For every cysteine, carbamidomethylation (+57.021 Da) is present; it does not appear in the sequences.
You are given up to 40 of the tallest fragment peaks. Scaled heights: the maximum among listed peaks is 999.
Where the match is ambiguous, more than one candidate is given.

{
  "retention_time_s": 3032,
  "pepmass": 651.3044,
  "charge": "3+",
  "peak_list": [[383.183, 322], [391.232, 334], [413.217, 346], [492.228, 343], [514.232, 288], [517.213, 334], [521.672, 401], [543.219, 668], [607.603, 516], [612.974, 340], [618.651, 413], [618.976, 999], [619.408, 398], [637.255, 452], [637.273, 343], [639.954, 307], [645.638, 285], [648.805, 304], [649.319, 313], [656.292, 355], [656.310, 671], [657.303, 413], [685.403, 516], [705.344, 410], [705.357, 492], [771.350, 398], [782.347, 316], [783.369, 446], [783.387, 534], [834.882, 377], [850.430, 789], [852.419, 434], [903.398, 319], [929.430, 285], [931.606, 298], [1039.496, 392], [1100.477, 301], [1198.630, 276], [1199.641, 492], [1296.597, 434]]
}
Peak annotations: 391.232: y3 +PFK; 783.387: y6 +PKS(ph); 1100.477: y9 +ADM; 1296.597: y11 +PV; 648.805: y11 2+; 705.344: y12 2+ +I; 834.882: y14 2+ +QM; 543.219: b5; 656.310: b6 +I; 852.419: b8 +PV; 903.398: b16 2+; 685.403: y6-H3PO4; 383.183: y6-H2O 2+; 1198.630: y11-H3PO4; 850.430: y15-H3PO4 2+; 618.651: precursor-H3PO4 3+; 645.638: precursor-NH3 3+; 514.232: internal-PVADM; 637.273: internal-PKS(ph)PF
Best hit: PGEQMIPVADMPKS(ph)PFK, 99%
Modifications: phosphorylation on S14; Molecular formula: C84H135N20O27PS2; Precursor error: -3.6 ppm; Protein match: Lysine-specific demethylase RSBN1L (RSBN1L, Q6PCB5); Neutral mass: 1950.891 Da; Residues whose order the peaks leave open: P1-E3, Q4-M5, P7-V8, A9-M11, P12-S14, P15-F16

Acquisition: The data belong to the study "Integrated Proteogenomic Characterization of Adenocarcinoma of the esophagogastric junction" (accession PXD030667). The biological source of the sample is Homo sapiens. Enzymatic digestion was performed using trypsin. Spectra from autoflex.